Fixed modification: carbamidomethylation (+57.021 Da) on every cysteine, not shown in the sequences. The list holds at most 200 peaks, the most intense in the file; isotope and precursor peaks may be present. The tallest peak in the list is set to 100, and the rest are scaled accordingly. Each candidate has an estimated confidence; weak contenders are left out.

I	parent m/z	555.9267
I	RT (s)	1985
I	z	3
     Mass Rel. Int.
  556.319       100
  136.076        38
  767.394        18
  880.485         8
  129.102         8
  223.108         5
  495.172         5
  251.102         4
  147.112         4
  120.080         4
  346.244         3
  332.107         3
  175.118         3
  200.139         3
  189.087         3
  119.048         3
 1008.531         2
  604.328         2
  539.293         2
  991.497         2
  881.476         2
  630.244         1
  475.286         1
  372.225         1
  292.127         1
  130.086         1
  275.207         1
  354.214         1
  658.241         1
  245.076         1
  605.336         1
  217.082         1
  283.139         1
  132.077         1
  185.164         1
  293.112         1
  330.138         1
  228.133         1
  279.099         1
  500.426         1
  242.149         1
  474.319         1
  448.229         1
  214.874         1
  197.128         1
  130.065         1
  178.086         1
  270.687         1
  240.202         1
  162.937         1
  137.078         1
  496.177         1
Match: YSEDYQIYEEAKK
Reliability: near certain
Modifications: none | Calculated monoisotopic mass: 1664.7570 Da | Explained intensity: 45% | Bond coverage: 9 of 12 | Precursor neutral mass: 1664.758 Da | Order not shown by the fragments: Y1-S2, E3-D4, Q6-I7
Annotation: 136.076 [imm. Y], 767.394 [y6], 129.102 [y1-H2O], 223.108 [a2], 495.172 [b4], 251.102 [b2], 147.112 [y1], 346.244 [y3], 332.107 [internal SED], 200.139 [internal AK], 189.087 [internal SE-CO], 1008.531 [y8], 604.328 [y5], 991.497 [y8-NH3], 475.286 [y4], 292.127 [internal YQ], 130.086 [y1-NH3], 275.207 [y2], 245.076 [internal ED], 605.336 [y5 isotope], 217.082 [internal SE], 293.112 [internal YE], 279.099 [internal DY], 242.149 [internal QI], 137.078 [imm. Y isotope], 496.177 [b4 isotope]

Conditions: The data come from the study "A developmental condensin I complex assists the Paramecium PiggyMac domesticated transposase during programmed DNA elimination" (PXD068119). Sample species: Paramecium tetraurelia. Protease for the digest: trypsin. Instrument = timsTOF Pro 2.